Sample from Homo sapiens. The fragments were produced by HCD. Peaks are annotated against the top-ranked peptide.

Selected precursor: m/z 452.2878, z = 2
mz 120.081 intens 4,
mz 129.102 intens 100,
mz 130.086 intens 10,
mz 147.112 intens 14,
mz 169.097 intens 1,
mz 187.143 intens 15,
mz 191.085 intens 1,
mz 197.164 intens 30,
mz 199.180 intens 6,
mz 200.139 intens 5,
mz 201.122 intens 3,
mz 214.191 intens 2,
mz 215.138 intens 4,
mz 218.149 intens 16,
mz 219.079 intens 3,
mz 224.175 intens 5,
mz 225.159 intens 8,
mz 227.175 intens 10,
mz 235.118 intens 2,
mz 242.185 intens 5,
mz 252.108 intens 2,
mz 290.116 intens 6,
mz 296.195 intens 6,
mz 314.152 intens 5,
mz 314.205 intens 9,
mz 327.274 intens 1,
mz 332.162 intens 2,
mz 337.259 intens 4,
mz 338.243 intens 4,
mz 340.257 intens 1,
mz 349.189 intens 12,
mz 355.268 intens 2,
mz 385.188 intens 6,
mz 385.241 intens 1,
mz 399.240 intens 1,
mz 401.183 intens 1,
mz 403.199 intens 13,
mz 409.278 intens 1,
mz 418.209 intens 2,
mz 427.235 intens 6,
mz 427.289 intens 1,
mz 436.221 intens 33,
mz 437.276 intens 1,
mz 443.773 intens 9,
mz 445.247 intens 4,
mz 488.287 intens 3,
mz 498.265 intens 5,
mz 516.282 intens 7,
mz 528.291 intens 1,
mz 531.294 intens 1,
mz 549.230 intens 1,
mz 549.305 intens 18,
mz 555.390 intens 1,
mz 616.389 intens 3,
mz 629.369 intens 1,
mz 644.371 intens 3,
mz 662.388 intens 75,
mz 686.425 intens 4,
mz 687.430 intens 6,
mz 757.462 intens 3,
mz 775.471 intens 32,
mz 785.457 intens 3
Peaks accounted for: y1-H2O = 129.10 | y1-NH3 = 130.09 | y1 = 147.11 | int. SM-CO = 191.09 | int. IL-CO = 199.18 | y2-H2O = 200.14 | y2-NH3 = 201.12 | a2 = 214.19 | y2 = 218.15 | int. SM = 219.08 | b2-H2O = 224.18 | b2-NH3 = 225.16 | int. IL = 227.18 | b2 = 242.19 | int. SMA = 290.12 | int. LIS-H2O = 296.20 | int. LIS = 314.21 | a3 = 327.27 | y3-NH3 = 332.16 | b3-H2O = 337.26 | b3-NH3 = 338.24 | int. ILI = 340.26 | y3 = 349.19 | b3 = 355.27 | int. ISMA = 403.20 | y4-H2O = 418.21 | int. ILIS = 427.29 | y4 = 436.22 | precursor-NH3++ = 443.77 | int. LISM = 445.25 | y5-H2O = 531.29 | y5 = 549.31 | b5 = 555.39 | y6 = 662.39 | b6 = 686.43 | b7 = 757.46 | y7 = 775.47
Top hit: KILISMAK (confidence 99%)
Molecular formula: C41H78N10O10S
Matched intensity: 79%
Bonds covered: 7 of 7
Protein: Centrosome and spindle pole-associated protein 1 (CSPP1, Q1MSJ5)
Species: Homo sapiens
Stretches of unproven order: none